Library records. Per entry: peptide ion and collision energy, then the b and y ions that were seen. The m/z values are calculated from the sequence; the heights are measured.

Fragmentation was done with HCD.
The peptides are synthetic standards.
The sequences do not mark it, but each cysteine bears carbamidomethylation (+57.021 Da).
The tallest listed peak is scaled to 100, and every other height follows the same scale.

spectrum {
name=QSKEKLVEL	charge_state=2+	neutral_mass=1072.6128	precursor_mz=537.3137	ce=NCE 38
(132.1019, 100) y1+, (216.0979, 14) b2+, (261.1445, 20) y2+, (344.1928, 6) b3+, (360.2129, 11) y3+, (471.7664, 22) b8++
(473.2354, 33) b4+, (601.3920, 10) y5+, (714.4145, 15) b6+, (730.4345, 19) y6+, (858.5295, 17) y7+, (945.5615, 14) y8+
}

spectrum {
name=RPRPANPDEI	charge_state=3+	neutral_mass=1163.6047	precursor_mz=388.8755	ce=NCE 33
(132.1019, 19) y1+, (205.6348, 1) b3++, (254.1611, 2) b2+, (289.6797, 3) b5++, (346.7012, 49) b6++, (395.2275, 5) b7++
(410.2623, 2) b3+, (452.7410, 100) b8++, (517.2623, 12) b9++, (578.3521, 1) b5+, (692.3951, 2) b6+
}

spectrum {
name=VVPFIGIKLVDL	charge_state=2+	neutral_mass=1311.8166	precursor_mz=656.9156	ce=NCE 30
(132.1019, 17) y1+, (199.1441, 35) b2+, (247.1288, 48) y2+, (296.1969, 3) b3+, (346.1973, 4) y3+, (435.7866, 1) y8++
(443.2653, 2) b4+, (459.2813, 2) y4+, (484.3206, 1) b9++, (509.3208, 1) y9++, (556.3494, 2) b5+, (557.8472, 100) y10++
(587.3763, 15) y5+, (607.3813, 2) y11++, (613.3708, 1) b6+, (700.4603, 5) y6+, (726.4549, 1) b7+, (757.4818, 32) y7+
(870.5659, 34) y8+, (967.6339, 2) b9+, (1017.6343, 12) y9+, (1066.7023, 2) b10+, (1114.6870, 20) y10+, (1181.7292, 1) b11+
}

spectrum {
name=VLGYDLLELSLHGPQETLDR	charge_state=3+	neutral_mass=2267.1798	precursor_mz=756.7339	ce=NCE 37
(175.1190, 35) y1+, (213.1598, 43) b2+, (270.1812, 19) b3+, (290.1459, 4) y2+, (403.2299, 3) y3+, (504.2776, 14) y4+
(526.7596, 31) y9++, (548.2715, 3) b5+, (583.3016, 4) y10++, (626.8177, 9) y11++, (633.3203, 5) y5+, (683.3597, 8) y12++
(747.8810, 10) y13++, (761.3788, 4) y6+, (804.4230, 12) y14++, (858.4316, 32) y7+, (860.9650, 6) y15++, (915.4531, 100) y8+
(918.4785, 7) y16++, (1000.0102, 2) y17++, (1028.5209, 8) y18++, (1052.5120, 58) y9+, (1085.0630, 1) y19++, (1165.5961, 18) y10+
(1252.6281, 37) y11+, (1365.7122, 16) y12+, (1494.7546, 15) y13+, (1607.8387, 5) y14+
}

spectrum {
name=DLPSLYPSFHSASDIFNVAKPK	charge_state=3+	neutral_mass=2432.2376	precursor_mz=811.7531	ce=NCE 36
(147.1128, 16) y1+, (229.1183, 22) b2+, (244.1656, 100) y2+, (326.1711, 5) b3+, (372.2605, 30) y3+, (443.2976, 14) y4+
(656.4090, 10) y6+, (707.3779, 14) y13++, (780.9121, 4) y14++, (803.4774, 14) y7+, (824.4281, 4) y15++, (872.9545, 38) y16++
(916.5615, 5) y8+, (954.4861, 11) y17++, (1031.5884, 5) y9+, (1054.5442, 5) y19++, (1118.6205, 15) y10+, (1189.6576, 10) y11+
(1276.6896, 19) y12+, (1402.6637, 5) b13+, (1744.9017, 7) y16+
}

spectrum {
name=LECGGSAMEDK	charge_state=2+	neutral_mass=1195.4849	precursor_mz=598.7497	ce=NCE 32
(147.1128, 12) y1+, (243.1339, 45) b2+, (262.1397, 20) y2+, (391.1823, 16) y3+, (403.1646, 7) b3+, (460.1860, 1) b4+
(477.6864, 29) y9++, (522.2228, 21) y4+, (593.2599, 18) y5+, (680.2920, 14) y6+, (737.3134, 27) y7+, (794.3349, 81) y8+
(954.3655, 100) y9+, (1083.4081, 17) y10+
}

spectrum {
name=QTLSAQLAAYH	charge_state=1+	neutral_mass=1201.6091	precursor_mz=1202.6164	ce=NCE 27
(156.0768, 49) y1+, (319.1401, 45) y2+, (390.1772, 59) y3+, (430.2296, 11) b4+, (461.2143, 100) y4+, (501.2667, 31) b5+
(574.2984, 77) y5+, (629.3253, 34) b6+, (702.3569, 39) y6+, (742.4094, 40) b7+, (773.3940, 24) y7+, (813.4465, 57) b8+
(860.4261, 46) y8+, (884.4836, 95) b9+, (973.5101, 13) y9+, (1047.5470, 66) b10+, (1074.5579, 11) y10+
}

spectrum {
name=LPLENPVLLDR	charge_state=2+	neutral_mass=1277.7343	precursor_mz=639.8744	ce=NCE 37
(175.1190, 41) y1+, (211.1441, 68) b2+, (290.1459, 7) y2+, (308.1949, 1) y5++, (324.2282, 7) b3+, (356.7213, 5) y6++
(403.2299, 10) y3+, (413.7427, 1) y7++, (453.2708, 8) b4+, (516.3140, 16) y4+, (567.3137, 4) b5+, (583.3324, 14) y10++
(615.3824, 9) y5+, (664.3665, 1) b6+, (712.4352, 100) y6+, (763.4349, 2) b7+, (826.4781, 53) y7+, (876.5189, 1) b8+
(955.5208, 62) y8+, (1068.6047, 46) y9+, (1165.6576, 11) y10+
}

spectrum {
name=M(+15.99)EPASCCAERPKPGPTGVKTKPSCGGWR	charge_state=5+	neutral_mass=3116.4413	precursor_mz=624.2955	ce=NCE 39
(175.1190, 11) y1+, (277.0853, 15) b2+, (410.1819, 19) y7++, (474.2294, 8) y8++, (475.2412, 11) y4+, (562.2911, 3) y16+++
(588.8008, 7) y10++, (635.2719, 10) y5+, (666.8457, 5) y12++, (689.3741, 3) y19+++, (717.3695, 4) y13++, (722.3039, 24) y6+
(756.0673, 6) y21+++, (794.4067, 5) y15++, (809.4108, 7) y22+++, (819.3566, 100) y7+, (842.9330, 13) y16++, (862.7544, 5) y23+++
(891.7651, 12) y24+++, (915.4441, 12) y25+++, (947.4516, 12) y8+, (1048.4993, 22) y9+, (1176.5942, 7) y10+
}

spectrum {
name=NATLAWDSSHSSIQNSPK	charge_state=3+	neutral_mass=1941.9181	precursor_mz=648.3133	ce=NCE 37
(147.1128, 26) y1+, (186.0873, 46) b2+, (244.1656, 100) y2+, (287.1350, 8) b3+, (331.1976, 16) y3+, (445.2405, 7) y4+
(542.7727, 5) y10++, (573.2991, 9) y5+, (586.2888, 7) y11++, (643.8022, 20) y12++, (736.8419, 24) y13++, (772.3604, 35) y14++
(772.3624, 35) b7+, (773.4152, 9) y7+, (828.9025, 15) y15++, (860.4472, 41) y8+, (879.4263, 7) y16++, (997.5061, 21) y9+
(1084.5382, 22) y10+, (1171.5702, 9) y11+, (1286.5972, 16) y12+
}